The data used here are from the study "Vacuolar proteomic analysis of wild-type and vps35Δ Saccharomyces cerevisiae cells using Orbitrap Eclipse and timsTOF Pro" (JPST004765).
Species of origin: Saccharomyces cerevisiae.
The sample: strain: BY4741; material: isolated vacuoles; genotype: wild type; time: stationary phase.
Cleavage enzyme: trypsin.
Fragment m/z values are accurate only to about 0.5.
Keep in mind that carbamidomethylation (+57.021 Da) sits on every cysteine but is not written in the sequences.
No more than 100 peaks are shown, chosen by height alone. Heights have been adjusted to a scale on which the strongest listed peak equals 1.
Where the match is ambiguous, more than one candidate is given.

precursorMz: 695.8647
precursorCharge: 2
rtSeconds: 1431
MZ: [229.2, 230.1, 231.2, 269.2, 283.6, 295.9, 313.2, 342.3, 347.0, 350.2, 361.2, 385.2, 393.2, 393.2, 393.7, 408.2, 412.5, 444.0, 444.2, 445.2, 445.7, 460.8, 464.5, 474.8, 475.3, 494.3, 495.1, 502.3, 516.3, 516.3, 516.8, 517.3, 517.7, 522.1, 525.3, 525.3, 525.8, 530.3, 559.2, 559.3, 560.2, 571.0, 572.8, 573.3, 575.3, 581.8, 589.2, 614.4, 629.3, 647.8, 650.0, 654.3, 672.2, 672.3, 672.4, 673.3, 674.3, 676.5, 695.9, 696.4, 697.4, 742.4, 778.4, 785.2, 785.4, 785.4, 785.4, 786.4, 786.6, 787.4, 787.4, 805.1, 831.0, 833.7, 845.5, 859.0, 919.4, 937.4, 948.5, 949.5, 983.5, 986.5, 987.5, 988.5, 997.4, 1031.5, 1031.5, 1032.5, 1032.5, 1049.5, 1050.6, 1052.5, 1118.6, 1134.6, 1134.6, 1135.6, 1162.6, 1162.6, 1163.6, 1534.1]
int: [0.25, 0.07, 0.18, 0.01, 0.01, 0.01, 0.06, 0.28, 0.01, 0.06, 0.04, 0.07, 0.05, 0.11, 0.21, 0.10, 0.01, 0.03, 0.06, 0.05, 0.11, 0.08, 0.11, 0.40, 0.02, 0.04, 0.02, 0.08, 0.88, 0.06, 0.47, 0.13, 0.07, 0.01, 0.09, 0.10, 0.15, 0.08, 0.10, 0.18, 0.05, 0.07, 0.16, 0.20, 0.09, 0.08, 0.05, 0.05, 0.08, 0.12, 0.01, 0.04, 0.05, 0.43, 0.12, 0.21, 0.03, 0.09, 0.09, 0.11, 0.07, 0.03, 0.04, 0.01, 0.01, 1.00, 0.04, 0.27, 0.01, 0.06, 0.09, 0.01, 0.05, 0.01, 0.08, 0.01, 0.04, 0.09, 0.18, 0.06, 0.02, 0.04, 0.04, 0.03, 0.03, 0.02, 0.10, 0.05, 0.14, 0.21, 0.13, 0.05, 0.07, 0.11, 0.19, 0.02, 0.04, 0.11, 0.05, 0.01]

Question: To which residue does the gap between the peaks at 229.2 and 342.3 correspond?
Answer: Taking the difference yields 113.1, in agreement with leucine or isoleucine (L/I), residue mass 113.1.

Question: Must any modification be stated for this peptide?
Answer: No.

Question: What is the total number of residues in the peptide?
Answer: It contains 12 residues.

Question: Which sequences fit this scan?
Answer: RDGDDLIYTLPL [near certain]

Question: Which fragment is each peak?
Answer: 229.2 y2+ | 342.3 y3+ | 393.2 b7++ | 444.2 b4+ | 474.8 b8++ | 516.3 b9-H2O++ | 525.3 b9++ | 559.3 b5+ | 560.2 b5+ M+1 | 581.8 b10++ | 654.3 b6-H2O+ | 672.3 b6+ | 785.4 b7+ | 948.5 b8+ | 949.5 b8+ M+1 | 1031.5 b9-H2O+ | 1032.5 b9-NH3+ | 1049.5 b9+ | 1050.6 b9+ M+1 | 1134.6 a10+ | 1162.6 b10+ | 1163.6 b10+ M+1

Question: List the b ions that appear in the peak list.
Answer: b4, b5, b6, b7, b8, b9 and b10.

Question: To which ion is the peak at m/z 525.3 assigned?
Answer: It is b9++ at m/z 525.3: the first 9 residues (RDGDDLIYT), charge 2+.

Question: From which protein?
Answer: Protein SIS1 (SIS1, P25294), residues 263 to 274.